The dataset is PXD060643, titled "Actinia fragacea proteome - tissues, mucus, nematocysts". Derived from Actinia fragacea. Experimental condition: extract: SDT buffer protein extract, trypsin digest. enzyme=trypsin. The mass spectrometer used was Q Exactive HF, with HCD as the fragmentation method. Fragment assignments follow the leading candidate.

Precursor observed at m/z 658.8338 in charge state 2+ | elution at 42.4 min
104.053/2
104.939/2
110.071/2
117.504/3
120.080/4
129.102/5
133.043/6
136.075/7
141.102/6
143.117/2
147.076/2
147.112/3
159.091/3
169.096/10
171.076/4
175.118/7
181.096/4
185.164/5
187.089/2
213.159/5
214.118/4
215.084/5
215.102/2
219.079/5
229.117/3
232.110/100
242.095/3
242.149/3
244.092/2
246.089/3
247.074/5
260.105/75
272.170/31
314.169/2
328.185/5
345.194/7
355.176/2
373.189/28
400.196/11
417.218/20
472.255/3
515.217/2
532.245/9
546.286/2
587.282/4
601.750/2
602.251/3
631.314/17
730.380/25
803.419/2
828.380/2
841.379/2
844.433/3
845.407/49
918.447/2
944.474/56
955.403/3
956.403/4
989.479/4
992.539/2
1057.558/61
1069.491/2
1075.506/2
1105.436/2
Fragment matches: 175.12 = y1, 417.22 = y3, 532.25 = y4, 631.31 = y5, 730.38 = y6, 845.41 = y7, 944.47 = y8, 1057.56 = y9, 260.11 = b2, 373.19 = b3, 472.26 = b4, 587.28 = b5, 400.20 = y3-NH3, 515.22 = y4-NH3, 828.38 = y7-NH3, 242.10 = b2-H2O, 355.18 = b3-H2O, 133.04 = a1, 232.11 = a2, 345.19 = a3, 185.16 = internal-VI-CO, 213.16 = internal-VI, 215.10 = internal-VD, 244.09 = internal-DQ, 314.17 = internal-VDV, 328.19 = internal-IVD
Best match: C[+57.0215]VIVDVVDQNR - confident, 99%
Mods: carbamidomethylation on C1 | Formula: C54H93N17O19S | Mass error: -1.8 ppm | Matched intensity: 76% | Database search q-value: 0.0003 | Source protein: Large ribosomal subunit protein eL14 (LOC116297418, A0A6P8I8S8) | Neutral mass: 1315.653 Da | Specificity: one end was not made by the enzyme | Order not shown by the fragments: C1-V2, Q9-N10